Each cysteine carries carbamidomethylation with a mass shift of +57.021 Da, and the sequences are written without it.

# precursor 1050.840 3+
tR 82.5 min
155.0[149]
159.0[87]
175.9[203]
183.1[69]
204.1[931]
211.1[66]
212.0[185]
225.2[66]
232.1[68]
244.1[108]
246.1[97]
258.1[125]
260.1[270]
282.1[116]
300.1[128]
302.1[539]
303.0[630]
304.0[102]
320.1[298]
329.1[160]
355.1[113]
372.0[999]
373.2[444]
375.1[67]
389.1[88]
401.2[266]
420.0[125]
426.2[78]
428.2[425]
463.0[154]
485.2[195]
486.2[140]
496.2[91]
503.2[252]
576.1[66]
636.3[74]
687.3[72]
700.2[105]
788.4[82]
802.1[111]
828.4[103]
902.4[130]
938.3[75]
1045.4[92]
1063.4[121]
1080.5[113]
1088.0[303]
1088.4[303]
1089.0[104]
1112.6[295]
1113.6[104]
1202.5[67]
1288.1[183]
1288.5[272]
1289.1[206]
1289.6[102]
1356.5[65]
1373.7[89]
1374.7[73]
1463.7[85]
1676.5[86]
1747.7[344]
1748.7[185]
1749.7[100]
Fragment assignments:
  389.1 y3 +LEK
  503.2 y4 +N
  687.3 y6 +AL
  788.4 y7 +T
  902.4 y8 +N
  1112.6 y10 +PL
  1373.7 y12 +CT
  1747.7 y15 +PNY
  938.3 y16(2+) +K
  1088.4 y19(2+) +PSD
  1288.5 y23(2+)
  204.1 b1 +[+43.0058]-C
  303.0 b2 +V
  463.0 b3 +C
  232.1 b3(2+)
  576.1 b4 +L
  258.1 y2-H2O
  372.0 y3-NH3
  485.2 y4-H2O
  1356.5 y12-NH3
  175.9 a1
  1113.6 y10+i
  1374.7 y12+i
  1748.7 y15+i
Candidate: [+43.0058]-CVCLPGFVPSDKPNYCTPLNTALNLEK - 90%
Molecular formula: C137H216N36O43S3
Calculated mass: 3149.4984 Da
Order not fixed by the main ion series: P5-V8, P9-D11, P13-Y15, C16-T17, P18-L19, A22-L23, L25-K27

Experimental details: The proteins had been digested by trypsin. Note that fragmentation was by HCD. Low-resolution MS/MS; allow 0.5 m/z on fragment masses.